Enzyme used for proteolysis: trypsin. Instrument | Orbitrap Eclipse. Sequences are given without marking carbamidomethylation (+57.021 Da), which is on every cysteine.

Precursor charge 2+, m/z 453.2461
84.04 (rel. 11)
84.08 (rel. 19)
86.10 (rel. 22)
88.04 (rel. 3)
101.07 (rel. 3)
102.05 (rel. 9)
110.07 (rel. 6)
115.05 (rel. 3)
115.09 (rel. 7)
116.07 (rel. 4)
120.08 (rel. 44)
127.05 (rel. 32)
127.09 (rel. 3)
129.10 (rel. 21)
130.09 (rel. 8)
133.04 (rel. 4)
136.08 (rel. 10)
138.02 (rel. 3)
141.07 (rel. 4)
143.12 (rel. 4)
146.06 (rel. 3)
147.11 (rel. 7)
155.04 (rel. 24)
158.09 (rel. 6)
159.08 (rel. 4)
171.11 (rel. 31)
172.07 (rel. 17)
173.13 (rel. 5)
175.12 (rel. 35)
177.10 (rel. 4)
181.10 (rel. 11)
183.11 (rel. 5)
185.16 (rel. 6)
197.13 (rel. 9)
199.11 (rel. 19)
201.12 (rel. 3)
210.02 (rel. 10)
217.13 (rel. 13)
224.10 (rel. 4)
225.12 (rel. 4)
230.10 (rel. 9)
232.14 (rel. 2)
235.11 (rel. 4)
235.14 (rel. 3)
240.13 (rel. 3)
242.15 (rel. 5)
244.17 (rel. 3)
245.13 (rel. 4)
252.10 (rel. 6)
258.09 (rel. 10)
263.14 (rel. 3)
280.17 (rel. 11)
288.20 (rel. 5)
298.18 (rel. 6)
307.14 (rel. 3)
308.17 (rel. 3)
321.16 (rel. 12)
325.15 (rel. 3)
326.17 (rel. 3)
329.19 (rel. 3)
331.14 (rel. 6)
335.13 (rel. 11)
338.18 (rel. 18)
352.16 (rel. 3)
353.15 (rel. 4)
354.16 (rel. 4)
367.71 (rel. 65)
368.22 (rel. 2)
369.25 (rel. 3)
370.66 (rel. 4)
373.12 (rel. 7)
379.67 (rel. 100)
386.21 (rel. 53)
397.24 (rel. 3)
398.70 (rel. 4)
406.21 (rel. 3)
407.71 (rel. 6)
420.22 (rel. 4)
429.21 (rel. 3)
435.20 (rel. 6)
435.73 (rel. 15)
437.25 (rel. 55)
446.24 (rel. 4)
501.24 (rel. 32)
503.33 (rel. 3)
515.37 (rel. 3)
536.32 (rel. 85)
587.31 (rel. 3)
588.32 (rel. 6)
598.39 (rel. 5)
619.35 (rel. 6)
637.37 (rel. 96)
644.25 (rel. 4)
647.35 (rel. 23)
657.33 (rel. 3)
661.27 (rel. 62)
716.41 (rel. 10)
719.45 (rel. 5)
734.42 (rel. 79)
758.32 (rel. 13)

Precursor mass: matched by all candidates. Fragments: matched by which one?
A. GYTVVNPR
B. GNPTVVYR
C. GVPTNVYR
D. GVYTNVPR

GNPTVVYR (B).

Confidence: almost certain
Identified fragments: 136.08 (imm(Y)) | 155.04 (b2-NH3) | 158.09 (y1-NH3) | 172.07 (b2) | 175.12 (y1) | 252.10 (b3-NH3) | 280.17 (internal-PTV-H2O) | 298.18 (internal-PTV) | 321.16 (y2-NH3) | 338.18 (y2) | 352.16 (b4-H2O) | 353.15 (b4-NH3) | 367.71 (y6^2+) | 397.24 (internal-PTVV) | 420.22 (y3-NH3) | 437.25 (y3) | 536.32 (y4) | 619.35 (y5-H2O) | 637.37 (y5) | 716.41 (y6-H2O) | 734.42 (y6)